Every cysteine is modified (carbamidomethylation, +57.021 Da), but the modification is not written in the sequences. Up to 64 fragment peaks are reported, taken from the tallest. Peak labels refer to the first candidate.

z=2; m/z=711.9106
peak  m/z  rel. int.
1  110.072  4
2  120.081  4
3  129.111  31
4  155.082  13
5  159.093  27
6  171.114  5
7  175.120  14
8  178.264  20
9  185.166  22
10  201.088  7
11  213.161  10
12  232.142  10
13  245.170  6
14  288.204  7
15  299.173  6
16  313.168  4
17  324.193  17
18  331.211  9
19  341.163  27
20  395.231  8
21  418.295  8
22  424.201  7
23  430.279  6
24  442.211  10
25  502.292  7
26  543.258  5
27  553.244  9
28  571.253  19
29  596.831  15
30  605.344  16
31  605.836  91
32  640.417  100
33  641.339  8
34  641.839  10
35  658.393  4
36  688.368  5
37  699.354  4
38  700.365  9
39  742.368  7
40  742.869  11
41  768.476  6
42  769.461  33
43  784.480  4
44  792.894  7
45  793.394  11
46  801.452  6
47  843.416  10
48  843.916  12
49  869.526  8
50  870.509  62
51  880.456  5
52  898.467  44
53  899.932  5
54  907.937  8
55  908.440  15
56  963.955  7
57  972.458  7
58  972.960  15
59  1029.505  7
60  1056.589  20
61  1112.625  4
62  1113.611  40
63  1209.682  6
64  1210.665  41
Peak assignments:
y1 +R 175.120
y2 +G 232.142
y3 +V 331.211
y4 +V 430.279
y6 +PI 640.417
y7 +Q[Deamidated] 769.461
y8 +T 870.509
y9 +W 1056.589
y10 +G 1113.611
y11 +P 1210.665
y11^2 605.836
b2 +LV 213.161
b8 880.456
y11-H2O^2 596.831
a2 185.166
internal PG 155.082
internal PGW 341.163
internal PGWT 442.211
internal PGWTQ[Deamidated] 571.253
imm W 159.093
Interpretation: LVPGWTQ[Deamidated]PIVVGR (99%)
PTMs: deamidation on Q7; Formula: C67H107N17O17; Monoisotopic mass: 1421.8031 Da; Bonds covered: 11 of 12; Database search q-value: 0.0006; Observed mass: 1421.807 Da; Order not fixed by the main ion series: L1-V2

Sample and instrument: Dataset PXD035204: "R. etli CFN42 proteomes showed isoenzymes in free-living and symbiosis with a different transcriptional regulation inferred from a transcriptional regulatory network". The sample was sourced from Rhizobium etli CFN 42. The sample: strain: CFN42; material: bacteroids from root nodules; setting: symbiosis with Phaseolus vulgaris; time: 18 days post-inoculation. The digestion used trypsin. Measured on LTQ (HCD).